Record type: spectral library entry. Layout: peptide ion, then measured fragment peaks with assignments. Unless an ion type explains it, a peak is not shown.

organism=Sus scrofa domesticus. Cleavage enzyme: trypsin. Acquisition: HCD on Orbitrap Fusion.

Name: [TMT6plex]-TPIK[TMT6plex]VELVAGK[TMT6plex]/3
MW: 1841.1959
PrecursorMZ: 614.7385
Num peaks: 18
230.170 100 intact tag
303.223 11 a(1)
331.217 25 b(1)
376.276 22 y(1)
433.297 9 y(2)
449.810 7 b(4)(2+)
499.344 4 b(5)(2+)
504.333 19 y(3)
563.865 18 b(6)(2+)
568.402 4 int. PIK[TMT6plex]
603.402 13 y(4)
608.736 4 prec-18(3+)
620.407 12 b(7)(2+)
669.939 8 b(8)(2+)
716.486 6 y(5)
756.501 26 y(10)(2+)
845.533 10 y(6)
944.598 4 y(7)
How sure: firm, 99%

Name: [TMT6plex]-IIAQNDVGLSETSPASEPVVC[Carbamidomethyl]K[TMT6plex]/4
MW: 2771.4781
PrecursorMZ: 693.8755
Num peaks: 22
102.055 18 imm(E)
230.170 77 intact tag
238.118 9 int. SPA-18
256.129 10 int. SPA
315.259 9 a(1)
343.254 27 b(1)
376.275 100 y(1)
385.171 10 int. PASE
416.251 14 y(5)(2+)
456.338 28 b(2)
527.375 36 b(3)
536.306 59 y(2)
635.374 49 y(3)
655.433 30 b(4)
734.443 8 y(4)
831.495 58 y(5)
884.503 59 b(6)
983.568 14 b(7)
1040.593 27 b(8)
1047.568 7 y(7)
1153.676 7 b(9)
1215.658 7 y(9)
How sure: firm, 99%

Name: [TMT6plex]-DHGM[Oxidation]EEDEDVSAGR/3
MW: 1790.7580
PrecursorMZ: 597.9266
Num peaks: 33
102.055 13 imm(E)
110.071 14 imm(H)
158.092 11 y(1)-17
175.119 22 y(1)
187.107 9 int. VS
215.114 14 y(2)-17
230.170 20 intact tag
232.140 11 y(2)
241.631 67 b(2)(2+)
245.076 10 int. ED
270.142 100 b(3)(2+)
286.150 10 y(3)-17
303.177 10 y(3)
343.660 52 b(4)(2+)
345.197 32 b(1)
360.103 10 int. DED
390.209 56 y(4)
408.182 15 b(5)(2+)
454.260 11 a(2)
482.255 24 b(2)
489.213 9 y(9)(2+)
489.278 53 y(5)
489.714 10 y(9)(2+) M+1
530.215 9 b(7)(2+)
539.277 32 b(3)
604.304 31 y(6)
622.313 17 b(4)-64
715.335 10 y(7)-18
733.346 32 y(7)
848.373 42 y(8)
959.404 8 y(9)-18
977.417 12 y(9)
1106.451 9 y(10)
How sure: firm, 99%

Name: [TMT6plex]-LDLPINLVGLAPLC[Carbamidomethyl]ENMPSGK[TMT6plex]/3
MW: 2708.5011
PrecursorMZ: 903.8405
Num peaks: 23
230.170 17 intact tag
309.193 6 y(4)(2+)
325.186 13 int. PIN
371.173 9 int. PLC[Carbamidomethyl]
376.275 18 y(1)
404.124 7 int. C[Carbamidomethyl]EN
433.295 10 y(2)
458.281 24 b(2)
500.217 10 int. PLC[Carbamidomethyl]E
520.329 12 y(3)
571.365 47 b(3)
599.370 5 y(4)-18
617.381 100 y(4)
668.416 7 b(4)
748.419 13 y(5)
781.500 28 b(5)
862.466 8 y(6)
895.544 77 b(6)
1008.628 20 b(7)
1151.543 7 y(8)
1164.723 13 b(9)
1348.845 6 b(11)
1361.667 14 y(10)
How sure: firm, 99%